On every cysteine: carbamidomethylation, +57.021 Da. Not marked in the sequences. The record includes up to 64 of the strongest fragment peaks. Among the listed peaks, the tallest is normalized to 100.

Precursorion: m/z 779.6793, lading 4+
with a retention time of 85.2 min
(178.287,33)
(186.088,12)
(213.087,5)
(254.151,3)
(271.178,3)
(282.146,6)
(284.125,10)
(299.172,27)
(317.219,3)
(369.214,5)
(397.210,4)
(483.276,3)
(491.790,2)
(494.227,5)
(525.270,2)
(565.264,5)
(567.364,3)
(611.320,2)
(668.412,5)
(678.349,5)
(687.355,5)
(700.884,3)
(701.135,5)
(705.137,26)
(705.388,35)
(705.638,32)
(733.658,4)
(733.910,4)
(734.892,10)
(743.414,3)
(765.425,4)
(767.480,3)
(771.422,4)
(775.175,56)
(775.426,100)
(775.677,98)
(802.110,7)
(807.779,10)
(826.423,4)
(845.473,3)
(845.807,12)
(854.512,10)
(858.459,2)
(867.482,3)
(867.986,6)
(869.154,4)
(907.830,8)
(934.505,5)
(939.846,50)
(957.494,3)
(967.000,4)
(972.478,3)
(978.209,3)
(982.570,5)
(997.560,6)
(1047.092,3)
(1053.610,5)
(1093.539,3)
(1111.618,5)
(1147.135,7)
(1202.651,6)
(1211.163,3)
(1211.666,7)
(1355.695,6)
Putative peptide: QGLPDAIQAEVFLHLTESLAQSVTHIAVK
Conf.: almost certain, 99%
PTMs: none
Theoretical neutral mass: 3114.6713 Da
Bond coverage: 17 of 28
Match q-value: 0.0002
Organism: Escherichia coli
Precursor neutral mass: 3114.688 Da
Annotated peaks:
(178.287,33) none
(186.088,12) b2
(213.087,5) PD internal
(254.151,3) none
(271.178,3) a3
(282.146,6) b3-NH3
(284.125,10) PDA internal
(299.172,27) b3
(317.219,3) y3
(369.214,5) none
(397.210,4) LPDA internal
(483.276,3) y9-NH3^2+
(491.790,2) y9^2+
(494.227,5) b5-NH3
(525.270,2) PDAIQ internal
(565.264,5) b6-NH3
(567.364,3) y5
(611.320,2) none
(668.412,5) y6
(678.349,5) b7-NH3
(687.355,5) none
(700.884,3) none
(701.135,5) none
(705.137,26) y26^4+
(705.388,35) y26^4+ M+1
(705.638,32) y26^4+ M+2
(733.658,4) none
(733.910,4) none
(734.892,10) none
(743.414,3) none
(765.425,4) none
(767.480,3) y7
(771.422,4) none
(775.175,56) p-H2O^4+
(775.426,100) p-NH3^4+
(775.677,98) p-NH3^4+ M+1
(802.110,7) none
(807.779,10) y22^3+
(826.423,4) none
(845.473,3) y23^3+
(845.807,12) none
(854.512,10) y8
(858.459,2) b16-H2O^2+
(867.482,3) y16^2+
(867.986,6) y16^2+ M+1
(869.154,4) y24^3+
(907.830,8) none
(934.505,5) none
(939.846,50) y26^3+
(957.494,3) none
(967.000,4) b18-NH3^2+
(972.478,3) none
(978.209,3) none
(982.570,5) y9
(997.560,6) y18^2+
(1047.092,3) y19^2+
(1053.610,5) y10
(1093.539,3) none
(1111.618,5) y20^2+
(1147.135,7) y21^2+
(1202.651,6) y22-NH3^2+
(1211.163,3) y22^2+
(1211.666,7) y22^2+ M+1
(1355.695,6) none

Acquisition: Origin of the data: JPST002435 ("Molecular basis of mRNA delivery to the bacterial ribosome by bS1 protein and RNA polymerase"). Source organism: Escherichia coli. Experimental condition: fraction: peptide SEC fraction 6. Proteolysis: trypsin. Acquisition: HCD on Orbitrap Fusion Lumos.